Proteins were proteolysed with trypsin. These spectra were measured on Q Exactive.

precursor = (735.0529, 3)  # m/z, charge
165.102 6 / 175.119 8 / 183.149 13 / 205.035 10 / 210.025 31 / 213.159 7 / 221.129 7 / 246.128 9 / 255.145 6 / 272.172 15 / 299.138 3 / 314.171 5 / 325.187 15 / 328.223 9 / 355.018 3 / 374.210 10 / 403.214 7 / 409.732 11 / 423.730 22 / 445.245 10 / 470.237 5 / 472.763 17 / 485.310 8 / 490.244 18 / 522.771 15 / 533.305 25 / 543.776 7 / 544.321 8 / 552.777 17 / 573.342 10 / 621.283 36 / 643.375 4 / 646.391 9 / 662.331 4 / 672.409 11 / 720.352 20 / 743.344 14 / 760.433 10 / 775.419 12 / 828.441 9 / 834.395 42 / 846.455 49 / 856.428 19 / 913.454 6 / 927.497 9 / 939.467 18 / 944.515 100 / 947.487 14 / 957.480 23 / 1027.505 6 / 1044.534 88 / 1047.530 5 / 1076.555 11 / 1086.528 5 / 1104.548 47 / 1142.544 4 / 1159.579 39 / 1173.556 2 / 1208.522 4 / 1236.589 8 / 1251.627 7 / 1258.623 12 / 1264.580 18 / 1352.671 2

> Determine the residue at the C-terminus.
R (arginine).

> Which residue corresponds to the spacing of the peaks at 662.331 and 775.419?
With a residue mass of 113.084, leucine or isoleucine (L/I) matches the gap of 113.088.

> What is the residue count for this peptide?
19 amino acid residues.

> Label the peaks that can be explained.
175.12,y1 +R
272.17,y2 +P
403.21,y3 +M
490.24,y4 +S
621.28,y5 +M
720.35,y6 +V
834.40,y7 +N
947.49,y8 +L
1044.53,y9 +P
522.77,y9++
1258.62,y11 +VD
662.33,b5
775.42,b6 +L
846.46,b7 +A
423.73,b7++
255.15,y2-NH3
1027.51,y9-NH3
1142.54,y10-NH3
828.44,b7-H2O
957.48,b17-H2O++
246.13,a2
314.17,int(VVD)
325.19,int(PLN)
374.21,int(PYL)
445.25,int(PYLA)

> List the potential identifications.
1. C(cam)IKPYLAVVDPLNVMSMPR	99%